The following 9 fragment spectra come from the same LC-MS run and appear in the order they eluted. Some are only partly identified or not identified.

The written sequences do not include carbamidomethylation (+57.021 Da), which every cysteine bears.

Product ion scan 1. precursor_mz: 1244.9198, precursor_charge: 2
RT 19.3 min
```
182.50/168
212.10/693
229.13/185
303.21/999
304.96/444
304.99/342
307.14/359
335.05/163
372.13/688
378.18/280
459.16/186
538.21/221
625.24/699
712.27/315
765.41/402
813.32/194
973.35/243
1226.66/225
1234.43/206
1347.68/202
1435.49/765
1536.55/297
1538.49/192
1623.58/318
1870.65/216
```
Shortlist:
1. MDPNCSCSTGGSCTCTSSCACK picked at isotope +1 99%
Peaks accounted for:
```
182.50/168 (?)
212.10/693 (int(PN))
229.13/185 (?)
303.21/999 (?)
304.96/444 (?)
304.99/342 (?)
307.14/359 (y2)
335.05/163 (?)
372.13/688 (int(PNC))
378.18/280 (y3)
459.16/186 (int(PNCS))
538.21/221 (y4)
625.24/699 (y5)
712.27/315 (y6)
765.41/402 (?)
813.32/194 (y7)
973.35/243 (y8)
1226.66/225 (?)
1234.43/206 (y10)
1347.68/202 (?)
1435.49/765 (y13)
1536.55/297 (y14)
1538.49/192 (?)
1623.58/318 (y15)
1870.65/216 (y17)
```

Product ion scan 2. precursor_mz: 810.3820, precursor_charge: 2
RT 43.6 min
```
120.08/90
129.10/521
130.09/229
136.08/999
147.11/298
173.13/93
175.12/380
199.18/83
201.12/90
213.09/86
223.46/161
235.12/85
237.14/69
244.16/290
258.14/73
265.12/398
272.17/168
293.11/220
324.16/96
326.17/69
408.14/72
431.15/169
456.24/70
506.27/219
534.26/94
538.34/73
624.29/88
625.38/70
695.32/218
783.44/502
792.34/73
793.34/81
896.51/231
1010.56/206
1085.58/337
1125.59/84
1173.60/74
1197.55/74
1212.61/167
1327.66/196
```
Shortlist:
1. YEDSN[Deamidated]NLGTSHLLR 95%
Peaks accounted for:
```
120.08/90 (?)
129.10/521 (?)
130.09/229 (?)
136.08/999 (imm. Y)
147.11/298 (?)
173.13/93 (?)
175.12/380 (y1)
199.18/83 (?)
201.12/90 (?)
213.09/86 (?)
223.46/161 (?)
235.12/85 (?)
237.14/69 (?)
244.16/290 (?)
258.14/73 (?)
265.12/398 (a2)
272.17/168 (?)
293.11/220 (b2)
324.16/96 (?)
326.17/69 (?)
408.14/72 (b3)
431.15/169 (?)
456.24/70 (?)
506.27/219 (?)
534.26/94 (?)
538.34/73 (y4)
624.29/88 (?)
625.38/70 (y5)
695.32/218 (?)
783.44/502 (y7)
792.34/73 (?)
793.34/81 (?)
896.51/231 (y8)
1010.56/206 (y9)
1085.58/337 (?)
1125.59/84 (y10)
1173.60/74 (?)
1197.55/74 (?)
1212.61/167 (y11)
1327.66/196 (y12)
```

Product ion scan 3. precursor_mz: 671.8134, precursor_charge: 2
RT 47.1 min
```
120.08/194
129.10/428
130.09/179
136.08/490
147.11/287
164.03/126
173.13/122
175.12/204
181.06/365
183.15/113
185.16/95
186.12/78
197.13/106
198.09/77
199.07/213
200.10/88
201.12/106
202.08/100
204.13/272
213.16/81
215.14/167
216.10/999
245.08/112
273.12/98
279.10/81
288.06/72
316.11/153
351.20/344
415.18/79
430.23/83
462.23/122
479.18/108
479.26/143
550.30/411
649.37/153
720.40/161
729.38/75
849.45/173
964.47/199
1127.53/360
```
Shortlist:
1. SQYDEAVAQFGK 99%
Peaks accounted for:
```
120.08/194 (imm. F)
129.10/428 (y1-18)
130.09/179 (y1-17)
136.08/490 (imm. Y)
147.11/287 (y1)
164.03/126 (?)
173.13/122 (?)
175.12/204 (?)
181.06/365 (?)
183.15/113 (?)
185.16/95 (?)
186.12/78 (y2-18)
197.13/106 (?)
198.09/77 (b2-18)
199.07/213 (b2-17)
200.10/88 (int(AQ))
201.12/106 (?)
202.08/100 (?)
204.13/272 (y2)
213.16/81 (?)
215.14/167 (?)
216.10/999 (b2)
245.08/112 (int(DE))
273.12/98 (?)
279.10/81 (int(YD))
288.06/72 (?)
316.11/153 (int(DEA))
351.20/344 (y3)
415.18/79 (int(DEAV))
430.23/83 (?)
462.23/122 (y4-17)
479.18/108 (int(YDEA))
479.26/143 (y4)
550.30/411 (y5)
649.37/153 (y6)
720.40/161 (y7)
729.38/75 (?)
849.45/173 (y8)
964.47/199 (y9)
1127.53/360 (y10)
```

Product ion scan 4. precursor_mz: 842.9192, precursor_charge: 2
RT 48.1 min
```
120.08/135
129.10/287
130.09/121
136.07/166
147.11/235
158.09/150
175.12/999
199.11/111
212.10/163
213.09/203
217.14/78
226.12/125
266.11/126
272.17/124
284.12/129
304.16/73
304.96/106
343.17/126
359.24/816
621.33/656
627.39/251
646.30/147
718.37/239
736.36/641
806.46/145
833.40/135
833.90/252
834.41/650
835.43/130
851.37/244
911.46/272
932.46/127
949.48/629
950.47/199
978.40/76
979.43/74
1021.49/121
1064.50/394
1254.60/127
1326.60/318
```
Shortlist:
1. RGEAHLAVN[Deamidated]DFDLAR 99%
Peaks accounted for:
```
120.08/135 (imm. F)
129.10/287 (?)
130.09/121 (?)
136.07/166 (?)
147.11/235 (?)
158.09/150 (y1-17)
175.12/999 (y1)
199.11/111 (?)
212.10/163 (?)
213.09/203 (?)
217.14/78 (?)
226.12/125 (?)
266.11/126 (?)
272.17/124 (?)
284.12/129 (?)
304.16/73 (?)
304.96/106 (?)
343.17/126 (b3)
359.24/816 (y3)
621.33/656 (y5)
627.39/251 (?)
646.30/147 (?)
718.37/239 (?)
736.36/641 (y6)
806.46/145 (?)
833.40/135 (?)
833.90/252 (?)
834.41/650 (prec-17(2+))
835.43/130 (?)
851.37/244 (?)
911.46/272 (?)
932.46/127 (b9-17)
949.48/629 (b9)
950.47/199 (?)
978.40/76 (?)
979.43/74 (?)
1021.49/121 (y9)
1064.50/394 (b10)
1254.60/127 (y11-17)
1326.60/318 (b12)
```

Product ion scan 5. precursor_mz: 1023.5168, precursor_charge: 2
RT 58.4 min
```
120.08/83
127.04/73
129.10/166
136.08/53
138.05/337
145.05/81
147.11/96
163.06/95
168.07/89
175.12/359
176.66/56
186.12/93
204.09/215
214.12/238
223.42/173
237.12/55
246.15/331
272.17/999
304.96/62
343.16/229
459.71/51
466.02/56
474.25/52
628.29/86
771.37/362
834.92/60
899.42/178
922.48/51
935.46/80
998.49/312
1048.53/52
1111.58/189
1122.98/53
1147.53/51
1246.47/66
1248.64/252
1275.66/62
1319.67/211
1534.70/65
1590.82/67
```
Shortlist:
1. NVELN[Deamidated]GVAHLVQPNQADAR 95%
Peaks accounted for:
```
120.08/83 (?)
127.04/73 (?)
129.10/166 (?)
136.08/53 (?)
138.05/337 (?)
145.05/81 (?)
147.11/96 (?)
163.06/95 (?)
168.07/89 (?)
175.12/359 (y1)
176.66/56 (?)
186.12/93 (a2)
204.09/215 (?)
214.12/238 (b2)
223.42/173 (?)
237.12/55 (?)
246.15/331 (y2)
272.17/999 (?)
304.96/62 (?)
343.16/229 (b3)
459.71/51 (?)
466.02/56 (?)
474.25/52 (?)
628.29/86 (b6)
771.37/362 (y7)
834.92/60 (b16-17(2+))
899.42/178 (y8)
922.48/51 (?)
935.46/80 (b9)
998.49/312 (y9)
1048.53/52 (b10)
1111.58/189 (y10)
1122.98/53 (?)
1147.53/51 (?)
1246.47/66 (?)
1248.64/252 (y11)
1275.66/62 (b12)
1319.67/211 (y12)
1534.70/65 (?)
1590.82/67 (y15)
```

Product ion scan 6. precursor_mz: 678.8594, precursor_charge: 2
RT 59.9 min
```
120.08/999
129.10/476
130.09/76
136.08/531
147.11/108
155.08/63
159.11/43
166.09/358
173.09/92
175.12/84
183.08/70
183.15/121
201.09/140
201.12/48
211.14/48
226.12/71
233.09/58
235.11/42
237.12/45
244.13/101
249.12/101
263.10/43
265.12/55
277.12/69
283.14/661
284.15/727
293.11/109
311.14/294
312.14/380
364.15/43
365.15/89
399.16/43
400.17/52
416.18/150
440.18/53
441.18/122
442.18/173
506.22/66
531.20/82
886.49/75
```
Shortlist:
1. MEPLNN[Deamidated]LQVAVK 25%
2. MEPLN[Deamidated]NLQVAVK 25%
The site of the modification is ambiguous.
Peaks accounted for, taking the likeliest candidate:
```
120.08/999 (?)
129.10/476 (y1-18)
130.09/76 (y1-17)
136.08/531 (?)
147.11/108 (y1)
155.08/63 (?)
159.11/43 (?)
166.09/358 (?)
173.09/92 (?)
175.12/84 (?)
183.08/70 (?)
183.15/121 (?)
201.09/140 (?)
201.12/48 (?)
211.14/48 (?)
226.12/71 (?)
233.09/58 (a2)
235.11/42 (?)
237.12/45 (?)
244.13/101 (?)
249.12/101 (?)
263.10/43 (?)
265.12/55 (?)
277.12/69 (?)
283.14/661 (?)
284.15/727 (?)
293.11/109 (?)
311.14/294 (?)
312.14/380 (?)
364.15/43 (?)
365.15/89 (?)
399.16/43 (?)
400.17/52 (?)
416.18/150 (?)
440.18/53 (?)
441.18/122 (?)
442.18/173 (?)
506.22/66 (?)
531.20/82 (?)
886.49/75 (y8)
```

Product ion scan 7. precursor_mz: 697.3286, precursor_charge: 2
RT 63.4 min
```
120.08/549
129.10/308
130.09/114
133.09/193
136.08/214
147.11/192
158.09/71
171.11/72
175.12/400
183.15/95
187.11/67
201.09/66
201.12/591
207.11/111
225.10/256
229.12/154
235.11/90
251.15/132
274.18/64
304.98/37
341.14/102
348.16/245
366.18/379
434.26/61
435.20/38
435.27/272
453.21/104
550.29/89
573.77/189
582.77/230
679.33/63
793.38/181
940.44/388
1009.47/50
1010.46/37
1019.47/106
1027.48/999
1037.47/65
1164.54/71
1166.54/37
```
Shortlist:
1. DLHSFNEDFLR picked at isotope +1 99%
Peaks accounted for:
```
120.08/549 (imm. F)
129.10/308 (?)
130.09/114 (?)
133.09/193 (?)
136.08/214 (?)
147.11/192 (?)
158.09/71 (y1-17)
171.11/72 (?)
175.12/400 (y1)
183.15/95 (?)
187.11/67 (?)
201.09/66 (?)
201.12/591 (a2)
207.11/111 (int(SF-28))
225.10/256 (int(HS))
229.12/154 (b2)
235.11/90 (int(SF))
251.15/132 (int(LH))
274.18/64 (?)
304.98/37 (?)
341.14/102 (?)
348.16/245 (b3-18)
366.18/379 (b3)
434.26/61 (?)
435.20/38 (?)
435.27/272 (y3)
453.21/104 (b4)
550.29/89 (y4)
573.77/189 (y9-18(2+))
582.77/230 (y9(2+))
679.33/63 (?)
793.38/181 (y6)
940.44/388 (y7)
1009.47/50 (y8-18)
1010.46/37 (?)
1019.47/106 (?)
1027.48/999 (y8)
1037.47/65 (?)
1164.54/71 (y9)
1166.54/37 (?)
```

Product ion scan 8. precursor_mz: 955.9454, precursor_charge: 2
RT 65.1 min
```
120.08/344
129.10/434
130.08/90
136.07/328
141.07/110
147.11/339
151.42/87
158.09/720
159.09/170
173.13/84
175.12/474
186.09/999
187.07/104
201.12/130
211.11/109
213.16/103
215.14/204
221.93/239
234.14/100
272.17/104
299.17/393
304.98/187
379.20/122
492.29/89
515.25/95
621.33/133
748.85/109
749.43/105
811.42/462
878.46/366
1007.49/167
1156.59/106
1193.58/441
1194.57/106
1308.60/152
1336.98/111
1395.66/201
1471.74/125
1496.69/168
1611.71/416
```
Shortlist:
1. NAIDTSDWEEKELGFR picked at isotope +1 99%
Peaks accounted for:
```
120.08/344 (imm. F)
129.10/434 (?)
130.08/90 (?)
136.07/328 (?)
141.07/110 (?)
147.11/339 (?)
151.42/87 (?)
158.09/720 (a2)
159.09/170 (imm. W)
173.13/84 (?)
175.12/474 (y1)
186.09/999 (b2)
187.07/104 (?)
201.12/130 (?)
211.11/109 (?)
213.16/103 (?)
215.14/204 (?)
221.93/239 (?)
234.14/100 (?)
272.17/104 (?)
299.17/393 (b3)
304.98/187 (?)
379.20/122 (y3)
492.29/89 (y4)
515.25/95 (b5)
621.33/133 (y5)
748.85/109 (y12(2+))
749.43/105 (y6)
811.42/462 (?)
878.46/366 (y7)
1007.49/167 (y8)
1156.59/106 (?)
1193.58/441 (y9)
1194.57/106 (?)
1308.60/152 (y10)
1336.98/111 (?)
1395.66/201 (y11)
1471.74/125 (?)
1496.69/168 (y12)
1611.71/416 (y13)
```

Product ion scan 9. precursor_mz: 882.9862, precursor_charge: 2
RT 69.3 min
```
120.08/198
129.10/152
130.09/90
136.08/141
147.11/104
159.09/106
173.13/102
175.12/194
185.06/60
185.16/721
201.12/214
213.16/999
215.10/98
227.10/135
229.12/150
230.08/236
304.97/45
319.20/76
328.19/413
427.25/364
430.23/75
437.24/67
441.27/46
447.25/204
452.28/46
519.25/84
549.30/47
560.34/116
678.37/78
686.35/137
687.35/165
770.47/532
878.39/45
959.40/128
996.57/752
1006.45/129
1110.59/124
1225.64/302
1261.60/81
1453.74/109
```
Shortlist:
1. VLVDIN[Deamidated]NPEPLIQTAK 90%
2. VLVDINN[Deamidated]PEPLIQTAK 5%
The site of the modification is ambiguous.
Peaks accounted for, taking the likeliest candidate:
```
120.08/198 (?)
129.10/152 (y1-18)
130.09/90 (y1-17)
136.08/141 (?)
147.11/104 (y1)
159.09/106 (?)
173.13/102 (?)
175.12/194 (?)
185.06/60 (?)
185.16/721 (a2)
201.12/214 (y2-17)
213.16/999 (b2)
215.10/98 (int(VD))
227.10/135 (int(PE))
229.12/150 (int(DI))
230.08/236 (int(N[Deamidated]N))
304.97/45 (?)
319.20/76 (y3)
328.19/413 (int(LVD))
427.25/364 (b4)
430.23/75 (y4-17)
437.24/67 (int(PEPL))
441.27/46 (int(LVDI))
447.25/204 (y4)
452.28/46 (int(PLIQ))
519.25/84 (?)
549.30/47 (?)
560.34/116 (y5)
678.37/78 (?)
686.35/137 (?)
687.35/165 (?)
770.47/532 (y7)
878.39/45 (?)
959.40/128 (?)
996.57/752 (y9)
1006.45/129 (?)
1110.59/124 (?)
1225.64/302 (y11)
1261.60/81 (?)
1453.74/109 (y13)
```

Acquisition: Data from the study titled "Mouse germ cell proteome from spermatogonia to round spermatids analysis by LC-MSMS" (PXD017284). Source organism: Mus musculus. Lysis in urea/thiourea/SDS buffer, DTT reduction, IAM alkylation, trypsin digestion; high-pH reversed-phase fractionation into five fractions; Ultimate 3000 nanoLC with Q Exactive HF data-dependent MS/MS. For digestion, trypsin was used. Recorded with HCD fragmentation (instrument: Q Exactive HF).